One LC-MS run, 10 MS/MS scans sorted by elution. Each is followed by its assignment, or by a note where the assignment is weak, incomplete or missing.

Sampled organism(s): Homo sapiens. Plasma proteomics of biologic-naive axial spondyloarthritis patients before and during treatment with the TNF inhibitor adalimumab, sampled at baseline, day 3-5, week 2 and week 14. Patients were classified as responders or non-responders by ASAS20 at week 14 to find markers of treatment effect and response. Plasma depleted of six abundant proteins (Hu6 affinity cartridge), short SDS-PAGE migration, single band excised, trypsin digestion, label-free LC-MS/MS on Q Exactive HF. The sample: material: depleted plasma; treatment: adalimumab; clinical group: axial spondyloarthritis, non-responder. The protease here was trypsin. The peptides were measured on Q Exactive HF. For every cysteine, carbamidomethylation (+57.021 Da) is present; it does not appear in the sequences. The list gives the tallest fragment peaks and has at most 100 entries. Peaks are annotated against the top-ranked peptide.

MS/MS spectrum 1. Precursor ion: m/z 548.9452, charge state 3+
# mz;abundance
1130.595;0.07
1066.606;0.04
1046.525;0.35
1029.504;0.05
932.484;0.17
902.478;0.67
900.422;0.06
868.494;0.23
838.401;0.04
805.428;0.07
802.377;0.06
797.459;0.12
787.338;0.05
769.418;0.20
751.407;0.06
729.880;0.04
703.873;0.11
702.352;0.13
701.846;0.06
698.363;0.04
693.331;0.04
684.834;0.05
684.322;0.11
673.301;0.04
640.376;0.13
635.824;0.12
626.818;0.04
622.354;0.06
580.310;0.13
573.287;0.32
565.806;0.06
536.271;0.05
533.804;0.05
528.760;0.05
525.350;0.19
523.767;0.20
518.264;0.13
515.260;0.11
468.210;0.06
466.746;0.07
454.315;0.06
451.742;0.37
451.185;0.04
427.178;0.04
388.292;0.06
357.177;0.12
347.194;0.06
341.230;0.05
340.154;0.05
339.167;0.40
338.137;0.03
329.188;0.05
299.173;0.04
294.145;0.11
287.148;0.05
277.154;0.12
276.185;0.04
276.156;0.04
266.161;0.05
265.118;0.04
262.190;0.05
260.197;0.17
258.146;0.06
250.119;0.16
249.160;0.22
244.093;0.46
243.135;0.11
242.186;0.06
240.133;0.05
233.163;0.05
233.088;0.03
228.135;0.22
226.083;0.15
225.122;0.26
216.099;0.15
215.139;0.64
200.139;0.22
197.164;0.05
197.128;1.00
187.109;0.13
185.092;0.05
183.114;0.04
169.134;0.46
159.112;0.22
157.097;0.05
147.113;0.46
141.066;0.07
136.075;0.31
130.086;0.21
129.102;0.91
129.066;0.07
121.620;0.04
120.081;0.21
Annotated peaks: y1 +K = 147.113 | y2 +L = 260.197 | y3 +K = 388.292 | y4 +H = 525.350 | y5 +D = 640.376 | y6 +E = 769.418 | y7 +Y = 932.484 | y7++ = 466.746 | y8 +N = 1046.525 | y8++ = 523.767 | y9++ +I = 580.310 | y11++ +NE = 701.846 | b2 +Q(deam)L = 243.135 | b3 +N = 357.177 | y1-H2O = 129.102 | y1-NH3 = 130.086 | y2-H2O = 242.186 | y6-H2O = 751.407 | y8-NH3 = 1029.504 | y10-H2O++ = 635.824 | b2-H2O = 225.122 | b3-H2O = 339.167 | b3-NH3 = 340.154 | b4-H2O = 468.210 | b11-H2O++ = 684.322 | a2 = 215.139 | Imm-Y = 136.075
Best match: Q(deam)LNEINYEDHKLK
Assignment confidence: highly likely
Not ruled out: QLN(deam)EINYEDHKLK (less likely)
Too few site-determining ions to place the modification firmly.
PTMs: deamidation on Q1
Calculated mass: 1643.8155 Da
Matched intensity: 41%
Residues the ladder does not order: Q1-L2

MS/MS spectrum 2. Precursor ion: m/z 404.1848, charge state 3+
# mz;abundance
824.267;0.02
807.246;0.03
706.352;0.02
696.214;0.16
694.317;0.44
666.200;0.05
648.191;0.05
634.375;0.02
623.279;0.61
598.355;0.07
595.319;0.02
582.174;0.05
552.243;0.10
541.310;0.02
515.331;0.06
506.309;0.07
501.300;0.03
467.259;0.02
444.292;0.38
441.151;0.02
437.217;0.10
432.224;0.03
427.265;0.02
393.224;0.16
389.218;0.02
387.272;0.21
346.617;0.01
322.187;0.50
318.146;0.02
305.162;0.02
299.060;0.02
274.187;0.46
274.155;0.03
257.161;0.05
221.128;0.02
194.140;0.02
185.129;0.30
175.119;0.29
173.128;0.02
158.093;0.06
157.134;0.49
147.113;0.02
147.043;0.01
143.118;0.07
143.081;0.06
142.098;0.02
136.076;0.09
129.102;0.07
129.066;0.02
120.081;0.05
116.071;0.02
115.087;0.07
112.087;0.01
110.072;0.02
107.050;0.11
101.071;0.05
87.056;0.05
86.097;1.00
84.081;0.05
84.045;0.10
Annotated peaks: y1 +R = 175.119 | y2 +V = 274.187 | y3 +L = 387.272 | y3++ = 194.140 | y4 +G = 444.292 | y5 +A = 515.331 | b2 +AA = 143.081 | b6 = 582.174 | b7 +N = 696.214 | b9 +AG = 824.267 | y1-NH3 = 158.093 | y2-NH3 = 257.161 | y4-NH3 = 427.265 | b9-NH3 = 807.246 | a2 = 115.087 | int AG-CO = 101.071 | int AG = 129.066 | int AI-CO = 157.134 | int AI = 185.129 | Imm-L/I = 86.097 | Imm-N = 87.056 | Imm-R-NH3 = 112.087
Best match: AAISGENAGLVR + an iron(III) ion in place of three protons (+52.911 Da) (site open)
Assignment confidence: highly likely
Not ruled out: -

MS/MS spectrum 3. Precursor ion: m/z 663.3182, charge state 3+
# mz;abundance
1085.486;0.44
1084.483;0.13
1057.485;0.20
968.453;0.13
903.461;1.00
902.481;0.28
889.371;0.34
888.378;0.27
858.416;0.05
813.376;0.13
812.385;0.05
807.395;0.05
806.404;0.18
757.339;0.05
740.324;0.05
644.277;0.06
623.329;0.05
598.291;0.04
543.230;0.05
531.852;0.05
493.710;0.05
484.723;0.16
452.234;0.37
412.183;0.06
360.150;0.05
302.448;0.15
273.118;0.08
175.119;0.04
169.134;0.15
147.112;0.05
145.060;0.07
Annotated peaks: y1 +K = 147.112 | y7 = 806.404 | y8 +P = 903.461 | y8++ = 452.234 | y15++ = 858.416 | b2 +SG = 145.060 | b3 +Q = 273.118 | b4 +S = 360.150 | b8 = 889.371 | b9++ +P = 493.710 | b10 +V = 1085.486 | b14-NH3++ = 740.324 | a10 = 1057.485 | int PGQ(deam)Q = 412.183
Best match: SGQSEDRQ(deam)PVPGQ(deam)QMTLK
Assignment confidence: about even
Not ruled out: SGQSEDRQ(deam)PVPGQQ(deam)MTLK (about even)
Too few site-determining ions to place the modification firmly.

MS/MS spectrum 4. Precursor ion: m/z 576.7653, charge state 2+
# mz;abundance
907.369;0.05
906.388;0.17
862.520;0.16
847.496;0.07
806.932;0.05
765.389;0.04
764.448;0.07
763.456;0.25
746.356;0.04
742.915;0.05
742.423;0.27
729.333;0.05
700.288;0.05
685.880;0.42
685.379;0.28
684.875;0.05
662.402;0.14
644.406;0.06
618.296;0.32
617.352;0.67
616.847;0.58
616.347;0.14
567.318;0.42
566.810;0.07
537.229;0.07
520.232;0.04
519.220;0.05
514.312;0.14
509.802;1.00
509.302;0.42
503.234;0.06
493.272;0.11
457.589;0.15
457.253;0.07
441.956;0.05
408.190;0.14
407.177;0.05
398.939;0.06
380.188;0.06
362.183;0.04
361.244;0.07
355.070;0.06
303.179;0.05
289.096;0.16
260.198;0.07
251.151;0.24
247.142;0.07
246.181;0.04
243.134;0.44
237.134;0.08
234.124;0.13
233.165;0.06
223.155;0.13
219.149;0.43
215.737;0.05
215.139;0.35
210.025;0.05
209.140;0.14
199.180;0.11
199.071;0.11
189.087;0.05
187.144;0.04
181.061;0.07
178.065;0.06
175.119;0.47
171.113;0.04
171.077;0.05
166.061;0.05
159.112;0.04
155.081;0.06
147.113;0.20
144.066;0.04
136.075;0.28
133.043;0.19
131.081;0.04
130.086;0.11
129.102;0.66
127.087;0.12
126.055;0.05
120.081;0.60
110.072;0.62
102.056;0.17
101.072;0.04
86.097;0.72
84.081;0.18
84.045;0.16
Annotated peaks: y1 +R = 175.119 | y2 +Q = 303.179 | y4 +PW(diox) = 618.296 | y5 +Q = 746.356 | y6 +C = 906.388 | b2 +VF = 247.142 | b3 +C = 407.177 | y3-H2O = 503.234 | y5-NH3 = 729.333 | a2 = 219.149 | Imm-Q-NH3 = 84.045 | Imm-Q = 101.072 | Imm-F = 120.081 | Imm-C(cam) = 133.043
Best match: VFCQPW(diox)QR
Assignment confidence: more likely than not
Not ruled out: -

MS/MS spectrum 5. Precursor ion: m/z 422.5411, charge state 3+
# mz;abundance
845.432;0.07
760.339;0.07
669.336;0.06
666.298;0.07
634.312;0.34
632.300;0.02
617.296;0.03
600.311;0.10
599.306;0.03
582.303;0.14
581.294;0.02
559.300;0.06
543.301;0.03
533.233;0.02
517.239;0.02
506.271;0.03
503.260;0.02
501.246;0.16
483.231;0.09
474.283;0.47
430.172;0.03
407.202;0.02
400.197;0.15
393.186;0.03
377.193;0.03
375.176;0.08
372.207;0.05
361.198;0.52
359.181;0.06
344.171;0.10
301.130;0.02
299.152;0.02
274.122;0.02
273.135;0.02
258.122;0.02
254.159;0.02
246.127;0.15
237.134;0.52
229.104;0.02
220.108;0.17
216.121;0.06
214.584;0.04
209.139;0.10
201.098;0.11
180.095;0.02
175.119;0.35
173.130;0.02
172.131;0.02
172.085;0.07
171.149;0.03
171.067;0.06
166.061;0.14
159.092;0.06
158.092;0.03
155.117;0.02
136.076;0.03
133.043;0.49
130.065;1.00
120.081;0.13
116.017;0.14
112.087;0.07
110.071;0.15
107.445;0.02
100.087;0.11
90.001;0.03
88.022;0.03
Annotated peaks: y1 +R = 175.119 | y2 +W(diox) = 393.186 | y3 +I = 506.271 | y4 +C = 666.298 | b2 +VH = 237.134 | b3 +Y = 400.197 | b4 +T = 501.246 | b5 +V = 600.311 | b6 +C = 760.339 | y1-NH3 = 158.092 | y2-H2O = 375.176 | b4-H2O = 483.231 | b5-H2O = 582.303 | a2 = 209.139 | a3 = 372.207 | Imm-H = 110.071 | Imm-R-NH3 = 112.087 | Imm-C(cam) = 133.043 | Imm-Y = 136.076 | Imm-W = 159.092
Best match: VHYTVCIW(diox)R
Assignment confidence: less likely
Not ruled out: -

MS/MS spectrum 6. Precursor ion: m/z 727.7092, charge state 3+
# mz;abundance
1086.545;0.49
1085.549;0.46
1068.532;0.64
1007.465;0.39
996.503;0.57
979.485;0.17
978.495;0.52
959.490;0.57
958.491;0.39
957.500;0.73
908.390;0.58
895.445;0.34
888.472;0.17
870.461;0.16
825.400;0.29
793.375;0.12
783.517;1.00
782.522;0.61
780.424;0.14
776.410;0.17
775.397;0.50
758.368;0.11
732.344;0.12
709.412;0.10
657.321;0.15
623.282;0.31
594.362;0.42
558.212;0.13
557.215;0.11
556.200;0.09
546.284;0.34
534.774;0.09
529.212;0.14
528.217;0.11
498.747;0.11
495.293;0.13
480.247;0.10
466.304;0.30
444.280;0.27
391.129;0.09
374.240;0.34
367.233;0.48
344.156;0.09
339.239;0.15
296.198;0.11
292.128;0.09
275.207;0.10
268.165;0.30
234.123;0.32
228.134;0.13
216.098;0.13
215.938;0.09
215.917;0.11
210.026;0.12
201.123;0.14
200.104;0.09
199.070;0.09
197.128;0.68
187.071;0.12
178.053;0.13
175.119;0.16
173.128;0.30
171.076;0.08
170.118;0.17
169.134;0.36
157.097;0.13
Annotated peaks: none
Best match: unidentified

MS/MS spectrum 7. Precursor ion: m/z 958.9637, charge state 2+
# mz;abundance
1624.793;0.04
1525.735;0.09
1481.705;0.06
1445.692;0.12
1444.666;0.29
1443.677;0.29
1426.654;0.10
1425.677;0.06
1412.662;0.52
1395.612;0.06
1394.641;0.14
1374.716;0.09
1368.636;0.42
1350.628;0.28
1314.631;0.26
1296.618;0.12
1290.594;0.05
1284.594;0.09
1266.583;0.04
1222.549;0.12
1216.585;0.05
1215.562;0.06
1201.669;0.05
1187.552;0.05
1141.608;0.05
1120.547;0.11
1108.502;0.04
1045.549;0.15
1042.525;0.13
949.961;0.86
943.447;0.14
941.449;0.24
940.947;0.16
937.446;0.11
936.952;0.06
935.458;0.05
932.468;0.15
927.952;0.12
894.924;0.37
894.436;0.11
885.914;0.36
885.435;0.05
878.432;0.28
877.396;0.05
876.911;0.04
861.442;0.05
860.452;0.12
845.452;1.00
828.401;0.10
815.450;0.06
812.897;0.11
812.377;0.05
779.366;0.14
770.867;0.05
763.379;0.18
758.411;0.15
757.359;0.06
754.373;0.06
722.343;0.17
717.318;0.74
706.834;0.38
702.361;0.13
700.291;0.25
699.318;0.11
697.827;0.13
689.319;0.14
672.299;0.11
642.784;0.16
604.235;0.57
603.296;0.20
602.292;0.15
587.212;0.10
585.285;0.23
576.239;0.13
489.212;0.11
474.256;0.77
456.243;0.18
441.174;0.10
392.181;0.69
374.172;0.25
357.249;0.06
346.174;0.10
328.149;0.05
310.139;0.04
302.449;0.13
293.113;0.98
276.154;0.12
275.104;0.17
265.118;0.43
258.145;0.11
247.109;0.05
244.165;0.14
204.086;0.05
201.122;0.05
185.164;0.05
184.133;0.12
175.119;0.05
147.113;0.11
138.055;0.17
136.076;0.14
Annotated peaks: y1 +K = 147.113 | y2 +E = 276.154 | y4 +PT = 474.256 | y5 +E = 603.296 | y6 +V = 702.361 | y7 +I = 815.450 | y12 = 1412.662 | y12++ = 706.834 | y13 +L = 1525.735 | y13++ = 763.379 | y14 +V = 1624.793 | y14++ = 812.897 | y15++ +Y = 894.436 | b2 +EY = 293.113 | b3 +V = 392.181 | b10 = 1215.562 | b11 +V = 1314.631 | b12 +E = 1443.677 | y2-H2O = 258.145 | y4-H2O = 456.243 | y5-H2O = 585.285 | y12-H2O = 1394.641 | y12-NH3 = 1395.612 | y12-H2O++ = 697.827 | y13-H2O++ = 754.373 | y15-H2O++ = 885.435 | y15-NH3++ = 885.914 | b2-H2O = 275.104 | b3-H2O = 374.172 | b11-H2O = 1296.618 | b12-H2O = 1425.677 | a2 = 265.118 | prec-H2O++ = 949.961 | int EPT-H2O = 310.139 | int EPT = 328.149 | Imm-Y = 136.076
Best match: EYVLPSFEVIVEPTEK with a calcium ion in place of two protons (+37.947 Da); the site is not settled
Assignment confidence: highly likely
Not ruled out: -

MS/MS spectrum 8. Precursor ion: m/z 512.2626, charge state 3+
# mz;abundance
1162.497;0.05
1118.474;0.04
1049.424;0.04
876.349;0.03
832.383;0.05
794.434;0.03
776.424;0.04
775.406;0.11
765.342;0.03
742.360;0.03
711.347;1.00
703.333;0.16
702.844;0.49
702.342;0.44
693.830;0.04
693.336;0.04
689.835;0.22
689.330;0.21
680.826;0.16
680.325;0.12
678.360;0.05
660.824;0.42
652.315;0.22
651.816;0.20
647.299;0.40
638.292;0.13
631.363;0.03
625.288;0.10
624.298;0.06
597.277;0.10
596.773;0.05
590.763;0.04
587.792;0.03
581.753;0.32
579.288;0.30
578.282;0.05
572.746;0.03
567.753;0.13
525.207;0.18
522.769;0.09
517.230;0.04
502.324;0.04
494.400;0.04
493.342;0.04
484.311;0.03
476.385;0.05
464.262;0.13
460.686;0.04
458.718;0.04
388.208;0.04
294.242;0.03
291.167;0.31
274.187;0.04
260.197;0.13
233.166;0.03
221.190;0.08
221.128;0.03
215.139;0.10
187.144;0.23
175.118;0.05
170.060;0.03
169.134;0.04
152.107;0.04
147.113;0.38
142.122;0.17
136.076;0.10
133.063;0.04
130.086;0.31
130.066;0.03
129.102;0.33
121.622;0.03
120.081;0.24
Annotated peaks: y1 +K = 147.113 | y2 +L = 260.197 | y3++ +L = 187.144 | y4 +E = 502.324 | y6 +YE(ca) = 832.383 | y8++ +LV = 522.769 | y10++ +FE = 660.824 | y11++ +T = 711.347 | b2 +IT = 215.139 | b9 = 1162.497 | y1-H2O = 129.102 | y1-NH3 = 130.086 | y4-H2O = 484.311 | y9-H2O++ = 578.282 | y10-H2O++ = 651.816 | y10-NH3++ = 652.315 | y11-H2O++ = 702.342 | Imm-F = 120.081 | Imm-Y = 136.076 | y11-H2O++ isotope = 702.844
Best match: ITFELVYEELLK with a calcium ion in place of two protons (+37.947 Da) (unlocalised)
Assignment confidence: highly likely
Not ruled out: -

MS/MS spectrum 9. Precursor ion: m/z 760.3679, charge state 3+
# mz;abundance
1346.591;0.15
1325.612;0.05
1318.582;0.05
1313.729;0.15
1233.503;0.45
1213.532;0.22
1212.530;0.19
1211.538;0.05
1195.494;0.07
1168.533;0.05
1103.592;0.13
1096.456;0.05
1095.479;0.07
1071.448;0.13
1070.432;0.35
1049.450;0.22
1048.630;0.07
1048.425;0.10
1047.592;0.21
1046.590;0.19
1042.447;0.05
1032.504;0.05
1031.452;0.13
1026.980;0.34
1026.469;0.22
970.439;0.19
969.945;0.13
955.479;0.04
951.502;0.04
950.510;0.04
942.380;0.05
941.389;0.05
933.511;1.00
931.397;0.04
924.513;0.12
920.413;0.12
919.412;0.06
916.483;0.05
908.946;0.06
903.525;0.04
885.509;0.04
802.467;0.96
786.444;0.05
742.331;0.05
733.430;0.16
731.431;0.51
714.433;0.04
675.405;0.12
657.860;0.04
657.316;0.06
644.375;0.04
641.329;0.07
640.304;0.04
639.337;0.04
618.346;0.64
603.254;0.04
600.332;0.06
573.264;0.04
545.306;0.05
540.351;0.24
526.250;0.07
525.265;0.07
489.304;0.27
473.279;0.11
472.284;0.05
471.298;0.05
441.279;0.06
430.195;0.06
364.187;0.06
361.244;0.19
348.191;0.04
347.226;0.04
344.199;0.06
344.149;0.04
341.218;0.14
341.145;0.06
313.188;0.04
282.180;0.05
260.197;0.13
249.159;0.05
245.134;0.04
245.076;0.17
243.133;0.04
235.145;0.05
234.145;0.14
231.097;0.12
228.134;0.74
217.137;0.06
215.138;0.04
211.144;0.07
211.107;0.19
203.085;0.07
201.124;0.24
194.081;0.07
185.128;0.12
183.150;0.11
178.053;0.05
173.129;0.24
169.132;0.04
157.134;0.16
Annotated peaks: y2 +IK = 260.197 | y3 +T = 361.244 | y4 +Q = 489.304 | y5 +E = 618.346 | y6 +I = 731.431 | y7 +A = 802.467 | y8 +M = 933.511 | y9 +I = 1046.590 | y16++ = 969.945 | y17++ +L = 1026.469 | b2 +VQ = 228.134 | b3 +L = 341.218 | b6 +SND = 657.316 | b8 +FD = 919.412 | b9 +E(na) = 1070.432 | b10 +Y = 1233.503 | b11 +I = 1346.591 | y4-H2O = 471.298 | y5-H2O = 600.332 | y8-NH3 = 916.483 | b2-NH3 = 211.107 | b5-NH3 = 525.265 | a9 = 1042.447 | int AI-CO = 157.134 | int LS-CO = 173.129 | int AI = 185.128 | int LS = 201.124 | int MA = 203.085 | int TI = 215.138 | int IM-CO = 217.137 | int IE = 243.133 | int IM = 245.134 | int LSND = 430.195 | y16++ isotope = 970.439 | y17++ isotope = 1026.980 | y9 isotope = 1047.592
Best match: VQLSNDFDEYIMAIEQTIK + a sodium ion in place of a proton (+21.982 Da) (site open)
Assignment confidence: highly likely
Not ruled out: -

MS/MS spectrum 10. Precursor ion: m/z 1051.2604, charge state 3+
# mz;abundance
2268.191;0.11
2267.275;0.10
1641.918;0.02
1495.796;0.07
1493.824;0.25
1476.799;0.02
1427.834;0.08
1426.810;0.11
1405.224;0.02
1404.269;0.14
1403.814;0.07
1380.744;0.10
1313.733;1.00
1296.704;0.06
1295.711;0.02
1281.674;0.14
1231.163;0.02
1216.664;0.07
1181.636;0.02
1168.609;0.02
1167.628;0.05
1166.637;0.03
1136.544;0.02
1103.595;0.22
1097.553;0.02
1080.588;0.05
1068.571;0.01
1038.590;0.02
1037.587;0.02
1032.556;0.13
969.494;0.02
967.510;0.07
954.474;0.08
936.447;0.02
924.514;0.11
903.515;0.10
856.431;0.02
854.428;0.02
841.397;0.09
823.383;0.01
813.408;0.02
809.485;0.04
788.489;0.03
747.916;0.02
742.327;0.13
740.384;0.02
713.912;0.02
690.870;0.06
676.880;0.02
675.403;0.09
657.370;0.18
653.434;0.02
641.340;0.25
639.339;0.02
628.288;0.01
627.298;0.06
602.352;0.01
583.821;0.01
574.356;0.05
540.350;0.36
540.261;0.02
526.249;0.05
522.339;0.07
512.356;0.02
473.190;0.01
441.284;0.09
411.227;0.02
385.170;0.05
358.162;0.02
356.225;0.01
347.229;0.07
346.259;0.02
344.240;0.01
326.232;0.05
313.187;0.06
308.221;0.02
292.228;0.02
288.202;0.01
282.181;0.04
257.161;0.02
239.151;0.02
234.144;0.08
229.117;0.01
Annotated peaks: none
Best match: unidentified